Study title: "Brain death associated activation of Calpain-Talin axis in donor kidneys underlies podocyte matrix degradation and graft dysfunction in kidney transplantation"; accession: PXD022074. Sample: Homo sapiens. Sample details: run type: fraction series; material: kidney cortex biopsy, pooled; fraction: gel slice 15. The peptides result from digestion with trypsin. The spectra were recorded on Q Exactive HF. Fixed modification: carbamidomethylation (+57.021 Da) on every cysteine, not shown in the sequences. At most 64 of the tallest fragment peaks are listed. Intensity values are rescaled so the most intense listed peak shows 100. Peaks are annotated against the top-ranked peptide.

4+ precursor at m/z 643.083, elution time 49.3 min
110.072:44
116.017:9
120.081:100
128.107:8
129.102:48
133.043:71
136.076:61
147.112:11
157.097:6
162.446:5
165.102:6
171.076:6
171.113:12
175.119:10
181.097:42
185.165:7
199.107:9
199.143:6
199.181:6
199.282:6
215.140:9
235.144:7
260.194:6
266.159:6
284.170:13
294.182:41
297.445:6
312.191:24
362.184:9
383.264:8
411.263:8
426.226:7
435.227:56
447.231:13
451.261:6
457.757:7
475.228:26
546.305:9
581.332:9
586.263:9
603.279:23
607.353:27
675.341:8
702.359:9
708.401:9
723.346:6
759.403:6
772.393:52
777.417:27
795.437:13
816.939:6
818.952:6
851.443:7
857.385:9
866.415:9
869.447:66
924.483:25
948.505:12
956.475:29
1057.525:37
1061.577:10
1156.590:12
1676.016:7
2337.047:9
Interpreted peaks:
ion	m/z
y1	147.112
y2	284.170
y3	447.231
y4	546.305
y5	675.341
y6	772.393
y7	869.447
y7++	435.227
y8	956.475
y9	1057.525
y10	1156.590
b4	451.261
b6	607.353
b7	708.401
b8	795.437
y1-H2O	129.102
y2-H2O	266.159
y7-H2O	851.443
y7-H2O++	426.226
b8-H2O	777.417
b9-H2O	924.483
a2	199.181
internal-GV	157.097
internal-PT-CO	171.113
internal-PT-H2O	181.097
internal-PT	199.107
internal-TL	215.140
internal-PTL-H2O	294.182
internal-PTL	312.191
internal-PPEVYH	723.346
imm H	110.072
imm F	120.081
imm C(cam)	133.043
imm Y	136.076
Matches:
- ILSHGVTSFCPTLVTSPPEVYHK	confident, 99%
Modified residues: only the fixed ones; Chemical formula: C117H181N29O34S; Matched intensity: 78%; Cleavages seen: 14 of 22; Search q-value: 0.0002; Protein match: N-acetylglucosamine-6-phosphate deacetylase (AMDHD2, Q9Y303); Location: 98-120; Organism: Homo sapiens; Observed mass: 2568.303 Da; Order not fixed by the main ion series: I1-H4, G5-V6, F9-L13